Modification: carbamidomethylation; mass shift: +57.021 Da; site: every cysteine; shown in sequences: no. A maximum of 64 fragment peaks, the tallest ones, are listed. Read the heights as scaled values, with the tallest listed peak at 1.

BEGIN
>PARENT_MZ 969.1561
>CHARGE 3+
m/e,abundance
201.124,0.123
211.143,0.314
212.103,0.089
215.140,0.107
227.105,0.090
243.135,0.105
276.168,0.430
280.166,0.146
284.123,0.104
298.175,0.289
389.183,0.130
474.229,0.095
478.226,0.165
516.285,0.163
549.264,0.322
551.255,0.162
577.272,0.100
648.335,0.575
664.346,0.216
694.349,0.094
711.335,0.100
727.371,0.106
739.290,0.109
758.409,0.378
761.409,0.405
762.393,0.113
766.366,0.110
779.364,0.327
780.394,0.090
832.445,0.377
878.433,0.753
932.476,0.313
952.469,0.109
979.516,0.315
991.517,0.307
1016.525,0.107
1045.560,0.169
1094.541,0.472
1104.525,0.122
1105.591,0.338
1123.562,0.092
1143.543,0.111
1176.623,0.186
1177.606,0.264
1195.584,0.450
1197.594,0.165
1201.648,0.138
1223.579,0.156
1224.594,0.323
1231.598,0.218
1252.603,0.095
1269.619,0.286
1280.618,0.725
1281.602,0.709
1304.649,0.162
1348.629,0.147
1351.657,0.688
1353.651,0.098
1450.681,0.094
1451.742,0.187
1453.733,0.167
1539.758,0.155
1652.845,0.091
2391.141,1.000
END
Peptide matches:
1. PLSFAPSEYFDLSFQAGFCLRPEVK: probable, 85%
Modified residues: only the fixed ones | Molecular formula: C136H197N31O38S | Calculated monoisotopic mass: 2904.4157 Da | Cleavages seen: 6 of 24
What each peak is: 211.143 -> b2; 280.166 -> b3-H2O; 298.175 -> b3; 516.285 -> b5; 1094.541 -> y18-H2O^2; 1105.591 -> y9; 1176.623 -> y10; 1195.584 -> y20^2; 1304.649 -> y22^2; 1451.742 -> y12

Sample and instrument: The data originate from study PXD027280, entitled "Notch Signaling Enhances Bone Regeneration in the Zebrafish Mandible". Taxon: Danio rerio. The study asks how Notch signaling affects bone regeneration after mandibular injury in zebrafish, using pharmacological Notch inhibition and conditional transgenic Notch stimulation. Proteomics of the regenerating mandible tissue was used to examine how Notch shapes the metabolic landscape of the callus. Sample conditions: material: regenerating mandible tissue. The sample was digested using trypsin. The experiment used Q Exactive HF as its mass spectrometer. Fragment peaks have been charge-reduced to 1+ wherever their charge could be determined.